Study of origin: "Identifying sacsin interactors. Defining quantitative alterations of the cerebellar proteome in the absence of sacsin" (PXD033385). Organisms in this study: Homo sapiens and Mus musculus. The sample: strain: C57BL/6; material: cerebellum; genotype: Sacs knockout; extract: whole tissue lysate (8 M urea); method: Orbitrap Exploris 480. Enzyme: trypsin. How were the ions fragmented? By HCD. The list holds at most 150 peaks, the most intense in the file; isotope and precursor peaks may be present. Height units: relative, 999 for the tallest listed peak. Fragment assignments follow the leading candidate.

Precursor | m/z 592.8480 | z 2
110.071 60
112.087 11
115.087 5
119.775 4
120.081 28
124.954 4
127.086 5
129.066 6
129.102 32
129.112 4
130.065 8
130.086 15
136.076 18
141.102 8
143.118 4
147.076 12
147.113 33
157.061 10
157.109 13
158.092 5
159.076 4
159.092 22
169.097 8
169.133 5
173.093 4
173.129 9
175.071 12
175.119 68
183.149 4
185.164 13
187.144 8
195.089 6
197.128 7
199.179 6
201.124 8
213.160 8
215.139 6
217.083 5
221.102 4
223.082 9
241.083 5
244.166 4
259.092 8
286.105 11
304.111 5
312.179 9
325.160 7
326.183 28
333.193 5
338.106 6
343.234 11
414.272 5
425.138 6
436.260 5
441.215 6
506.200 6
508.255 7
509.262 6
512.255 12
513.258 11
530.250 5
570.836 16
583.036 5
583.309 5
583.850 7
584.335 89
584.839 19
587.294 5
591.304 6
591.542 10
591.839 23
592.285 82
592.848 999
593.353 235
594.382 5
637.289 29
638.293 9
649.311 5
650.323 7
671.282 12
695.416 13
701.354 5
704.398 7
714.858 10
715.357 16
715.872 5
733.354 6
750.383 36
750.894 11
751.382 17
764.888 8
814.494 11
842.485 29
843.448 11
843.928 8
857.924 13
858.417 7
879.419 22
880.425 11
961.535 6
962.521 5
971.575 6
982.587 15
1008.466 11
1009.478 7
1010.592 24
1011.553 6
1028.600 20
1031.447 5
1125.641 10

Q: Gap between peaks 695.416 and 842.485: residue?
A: It works out to 147.069, which fits phenylalanine (F) (residue mass 147.068).

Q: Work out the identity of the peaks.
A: 112.087 immonium R-NH3, 120.081 immonium F, 129.112 a1, 157.109 y1-H2O, 158.092 y1-NH3, 175.119 y1, 326.183 y3-NH3, 583.850 p-H2O(2+), 584.335 p-NH3(2+), 584.839 p-NH3(2+) isotope, 592.848 p(2+), 593.353 p(2+) isotope, 695.416 b7, 704.398 y6, 814.494 a8, 842.485 b8, 971.575 y9, 982.587 a10, 1010.592 b10, 1011.553 y10-NH3, 1028.600 y10

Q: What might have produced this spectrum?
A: RGGPILTFPAR, 98%

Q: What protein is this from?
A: Kalirin (KALRN, O60229, Homo sapiens), residues 53 to 63 (not unique: other genes encoding it, 3).